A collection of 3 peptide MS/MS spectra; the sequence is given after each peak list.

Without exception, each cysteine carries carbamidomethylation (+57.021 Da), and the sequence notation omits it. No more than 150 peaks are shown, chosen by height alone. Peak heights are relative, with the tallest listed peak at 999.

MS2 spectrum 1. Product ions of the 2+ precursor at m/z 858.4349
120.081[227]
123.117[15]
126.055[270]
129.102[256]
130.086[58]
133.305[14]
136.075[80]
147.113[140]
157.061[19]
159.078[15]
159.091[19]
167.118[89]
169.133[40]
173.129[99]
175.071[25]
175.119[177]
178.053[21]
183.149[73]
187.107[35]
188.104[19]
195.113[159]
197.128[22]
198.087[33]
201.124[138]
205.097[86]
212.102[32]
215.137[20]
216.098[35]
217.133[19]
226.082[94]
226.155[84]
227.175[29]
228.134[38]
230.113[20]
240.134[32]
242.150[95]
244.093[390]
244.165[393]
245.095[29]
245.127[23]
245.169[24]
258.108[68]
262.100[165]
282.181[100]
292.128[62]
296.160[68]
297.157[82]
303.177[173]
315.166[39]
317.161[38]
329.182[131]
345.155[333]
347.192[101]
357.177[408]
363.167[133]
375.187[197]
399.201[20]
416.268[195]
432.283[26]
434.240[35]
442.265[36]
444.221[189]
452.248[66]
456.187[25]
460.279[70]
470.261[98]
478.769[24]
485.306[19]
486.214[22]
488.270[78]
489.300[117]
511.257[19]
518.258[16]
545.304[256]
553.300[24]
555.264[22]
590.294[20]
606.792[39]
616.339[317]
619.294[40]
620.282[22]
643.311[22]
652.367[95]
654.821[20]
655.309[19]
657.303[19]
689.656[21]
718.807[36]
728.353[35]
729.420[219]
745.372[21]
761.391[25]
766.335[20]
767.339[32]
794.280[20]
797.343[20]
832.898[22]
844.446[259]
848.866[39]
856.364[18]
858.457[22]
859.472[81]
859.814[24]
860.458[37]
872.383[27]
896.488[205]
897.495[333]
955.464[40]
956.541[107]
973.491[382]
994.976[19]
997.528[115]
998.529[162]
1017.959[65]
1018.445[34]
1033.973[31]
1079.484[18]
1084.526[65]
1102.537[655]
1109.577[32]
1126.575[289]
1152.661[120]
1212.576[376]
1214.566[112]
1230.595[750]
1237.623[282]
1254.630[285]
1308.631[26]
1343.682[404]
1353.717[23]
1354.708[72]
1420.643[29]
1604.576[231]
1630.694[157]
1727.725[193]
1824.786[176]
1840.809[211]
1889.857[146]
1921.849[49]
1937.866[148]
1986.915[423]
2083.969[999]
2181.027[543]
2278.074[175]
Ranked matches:
* FGGTVQETPFYGATIK [99%]
Elemental formula: C80H118N18O24
Bonds covered: 10 of 15
Marked peaks: 345.155 (b4-H2O), 1126.575 (y10), 1254.630 (y11), 1237.623 (y11-NH3), 129.102 (y1-H2O), 120.081 (imm(F)), 896.488 (y8), 444.221 (b5-H2O), 147.113 (y1), 363.167 (b4), 489.300 (y5), 997.528 (y9), 652.367 (y6), 205.097 (b2), 136.075 (imm(Y)), 130.086 (y1-NH3), 432.283 (y4), 1353.717 (y12), 590.294 (b6)

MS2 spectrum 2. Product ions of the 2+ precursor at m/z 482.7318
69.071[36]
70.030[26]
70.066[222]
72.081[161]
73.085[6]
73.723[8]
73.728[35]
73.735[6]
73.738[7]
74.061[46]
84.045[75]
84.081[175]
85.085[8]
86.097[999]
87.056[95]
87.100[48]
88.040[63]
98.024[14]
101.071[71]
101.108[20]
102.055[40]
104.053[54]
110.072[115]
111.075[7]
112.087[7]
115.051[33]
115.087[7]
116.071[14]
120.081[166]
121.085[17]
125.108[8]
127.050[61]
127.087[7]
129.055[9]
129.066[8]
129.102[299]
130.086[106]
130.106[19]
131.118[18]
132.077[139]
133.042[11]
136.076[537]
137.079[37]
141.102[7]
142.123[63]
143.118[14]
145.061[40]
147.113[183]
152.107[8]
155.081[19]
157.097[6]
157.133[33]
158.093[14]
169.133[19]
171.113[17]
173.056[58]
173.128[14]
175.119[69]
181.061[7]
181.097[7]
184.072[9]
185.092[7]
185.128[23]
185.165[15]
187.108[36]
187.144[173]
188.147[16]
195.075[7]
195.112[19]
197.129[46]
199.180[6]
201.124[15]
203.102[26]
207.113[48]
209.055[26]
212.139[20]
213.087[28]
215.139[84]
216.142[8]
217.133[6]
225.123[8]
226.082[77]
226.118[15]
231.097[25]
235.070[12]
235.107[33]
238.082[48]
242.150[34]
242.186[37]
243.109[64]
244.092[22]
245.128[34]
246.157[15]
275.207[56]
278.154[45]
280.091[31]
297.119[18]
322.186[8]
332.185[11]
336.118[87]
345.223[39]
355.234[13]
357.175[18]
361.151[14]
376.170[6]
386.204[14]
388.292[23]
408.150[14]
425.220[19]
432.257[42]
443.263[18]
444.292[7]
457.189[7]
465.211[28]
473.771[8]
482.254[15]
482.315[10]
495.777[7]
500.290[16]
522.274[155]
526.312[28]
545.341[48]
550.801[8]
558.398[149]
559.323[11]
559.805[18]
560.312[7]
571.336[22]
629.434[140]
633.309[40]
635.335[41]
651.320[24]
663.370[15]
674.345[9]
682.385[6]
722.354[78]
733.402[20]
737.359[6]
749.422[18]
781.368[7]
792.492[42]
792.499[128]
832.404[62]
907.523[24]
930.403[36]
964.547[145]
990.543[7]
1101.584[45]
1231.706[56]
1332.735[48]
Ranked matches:
* NQAEPFMK [99%]
Elemental formula: C42H65N11O13S
Bonds covered: 6 of 7
Marked peaks: 129.102 (y1-H2O), 70.066 (imm(P)), 147.113 (y1), 84.081 (imm(K-NH3)), 120.081 (imm(F)), 522.274 (y4), 130.086 (y1-NH3), 87.056 (a1), 722.354 (y6), 226.082 (b2-NH3), 84.045 (imm(E-H2O)), 101.071 (imm(Q)), 243.109 (b2), 832.404 (y7-H2O), 104.053 (imm(M)), 278.154 (y2), 102.055 (imm(E)), 633.309 (y5-H2O), 651.320 (y5), 101.108 (imm(K)), 425.220 (y3), 130.106 (y1-H2O 13C), 297.119 (b3-NH3), 121.085 (imm(F) 13C), 85.085 (imm(K-NH3) 13C), 376.170 (PFM internal)

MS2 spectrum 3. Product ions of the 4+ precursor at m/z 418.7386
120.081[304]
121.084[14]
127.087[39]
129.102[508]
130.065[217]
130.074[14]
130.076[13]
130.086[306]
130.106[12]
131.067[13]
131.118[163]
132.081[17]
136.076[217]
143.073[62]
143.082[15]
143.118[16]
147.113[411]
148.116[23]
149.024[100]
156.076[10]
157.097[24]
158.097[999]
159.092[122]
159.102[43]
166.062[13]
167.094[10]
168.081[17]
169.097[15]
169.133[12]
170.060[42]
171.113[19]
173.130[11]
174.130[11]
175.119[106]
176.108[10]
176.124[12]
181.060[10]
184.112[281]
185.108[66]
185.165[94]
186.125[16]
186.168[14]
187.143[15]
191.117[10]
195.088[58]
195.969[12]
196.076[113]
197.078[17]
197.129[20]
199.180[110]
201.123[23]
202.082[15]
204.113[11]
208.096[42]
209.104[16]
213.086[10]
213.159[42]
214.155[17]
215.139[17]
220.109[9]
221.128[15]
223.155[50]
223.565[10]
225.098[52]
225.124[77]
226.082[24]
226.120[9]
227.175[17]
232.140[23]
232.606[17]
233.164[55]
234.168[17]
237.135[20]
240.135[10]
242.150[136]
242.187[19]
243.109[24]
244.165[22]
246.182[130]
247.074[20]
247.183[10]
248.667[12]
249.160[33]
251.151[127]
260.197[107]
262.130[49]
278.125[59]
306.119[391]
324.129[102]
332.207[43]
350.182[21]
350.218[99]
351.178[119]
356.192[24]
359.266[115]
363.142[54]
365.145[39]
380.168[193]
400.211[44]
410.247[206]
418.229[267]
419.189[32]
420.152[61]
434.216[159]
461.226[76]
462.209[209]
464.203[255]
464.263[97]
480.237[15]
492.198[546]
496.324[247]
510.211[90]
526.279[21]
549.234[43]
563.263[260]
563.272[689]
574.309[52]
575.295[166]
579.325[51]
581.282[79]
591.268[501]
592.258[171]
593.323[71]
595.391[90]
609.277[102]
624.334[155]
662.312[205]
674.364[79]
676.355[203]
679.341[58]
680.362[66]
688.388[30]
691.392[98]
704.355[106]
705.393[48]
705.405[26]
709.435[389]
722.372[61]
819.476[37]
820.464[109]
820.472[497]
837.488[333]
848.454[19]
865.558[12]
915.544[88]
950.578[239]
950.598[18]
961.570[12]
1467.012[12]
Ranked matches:
* EGHWVILQNVHLVK [99%]
Elemental formula: C78H122N22O19
Bonds covered: 11 of 13
Marked peaks: 492.198 (b4-H2O), 129.102 (y1-H2O), 591.268 (b5-H2O), 147.113 (y1), 306.119 (b3-H2O), 709.435 (y6), 837.488 (y7), 130.086 (y1-NH3), 496.324 (y4), 950.578 (y8), 246.182 (y2), 159.092 (imm(W)), 351.178 (NVH internal), 359.266 (y3), 820.464 (y7-NH3), 704.355 (b6-H2O), 324.129 (b3), 609.277 (b5), 350.218 (VHL internal), 464.263 (NVHL internal), 595.391 (y5), 510.211 (b4), 581.282 (a5), 356.192 (LQN internal), 148.116 (y1 13C), 480.237 (GHWV internal), 248.667 (y4++), 247.183 (y2 13C)

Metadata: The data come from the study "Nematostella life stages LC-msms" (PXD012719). In terms of species, the sample is from Nematostella vectensis. Proteolysis: trypsin. MS/MS acquired on Q Exactive. The peak lists were processed by MaxQuant, which moves fragments of known charge to their 1+ m/z.